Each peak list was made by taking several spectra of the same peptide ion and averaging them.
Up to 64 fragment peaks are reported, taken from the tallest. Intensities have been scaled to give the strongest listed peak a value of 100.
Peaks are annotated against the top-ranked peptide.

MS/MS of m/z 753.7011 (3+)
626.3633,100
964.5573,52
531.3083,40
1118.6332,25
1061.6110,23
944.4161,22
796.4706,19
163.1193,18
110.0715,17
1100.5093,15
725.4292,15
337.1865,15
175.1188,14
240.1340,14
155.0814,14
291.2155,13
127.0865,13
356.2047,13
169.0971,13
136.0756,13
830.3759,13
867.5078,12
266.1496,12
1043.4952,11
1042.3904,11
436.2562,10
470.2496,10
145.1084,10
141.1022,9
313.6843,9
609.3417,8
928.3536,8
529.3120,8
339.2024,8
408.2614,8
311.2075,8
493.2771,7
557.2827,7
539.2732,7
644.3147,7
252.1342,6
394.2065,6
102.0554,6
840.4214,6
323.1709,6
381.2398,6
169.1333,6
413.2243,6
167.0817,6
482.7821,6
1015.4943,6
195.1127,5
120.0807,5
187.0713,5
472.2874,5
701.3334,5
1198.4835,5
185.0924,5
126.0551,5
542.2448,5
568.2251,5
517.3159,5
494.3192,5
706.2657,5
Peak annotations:
m/z 102.0554: Imm-E
m/z 127.0865: int. GP-CO
m/z 141.1022: int. PA-CO
m/z 145.1084: intact tag
m/z 155.0814: int. GP
m/z 169.0971: int. PA
m/z 175.1188: y1
m/z 187.0713: int. GE
m/z 195.1127: int. PP
m/z 240.1340: int. PAA
m/z 252.1342: int. GPP
m/z 266.1496: int. PPA
m/z 313.6843: y6++
m/z 323.1709: int. GPPA
m/z 337.1865: int. PPAA
m/z 339.2024: int. PAAV
m/z 356.2047: b3-H3PO4
m/z 413.2243: b4-H3PO4
m/z 436.2562: int. PPAAV
m/z 470.2496: b5-H3PO4
m/z 472.2874: y4
m/z 482.7821: y10++
m/z 493.2771: int. PAAVPG
m/z 529.3120: y5
m/z 531.3083: y11++
m/z 557.2827: b6-H3PO4
m/z 568.2251: b5
m/z 626.3633: y6
m/z 644.3147: b7-H3PO4
m/z 701.3334: b8-H3PO4
m/z 725.4292: y7
m/z 796.4706: y8
m/z 830.3759: b9-H3PO4
m/z 867.5078: y9
m/z 928.3536: b9
m/z 944.4161: b10-H3PO4
m/z 964.5573: y10
m/z 1042.3904: b10
m/z 1043.4952: b11-H3PO4
m/z 1061.6110: y11
m/z 1100.5093: b12-H3PO4
m/z 1118.6332: y12
m/z 1198.4835: b12
Peptide: (itraq4)-AAS(ph)GGSSGENVGPPAAVPGPLSR (98%)
Modified residues: an iTRAQ 4-plex tag on the N-terminus and phosphorylation on S3
Elemental formula: C89[13C]3H152N28[15N]O35P
Calculated monoisotopic mass: 2258.0814 Da
Matched intensity: 79%

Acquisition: Species sampled: Mus musculus. The experiment used HCD for fragmentation.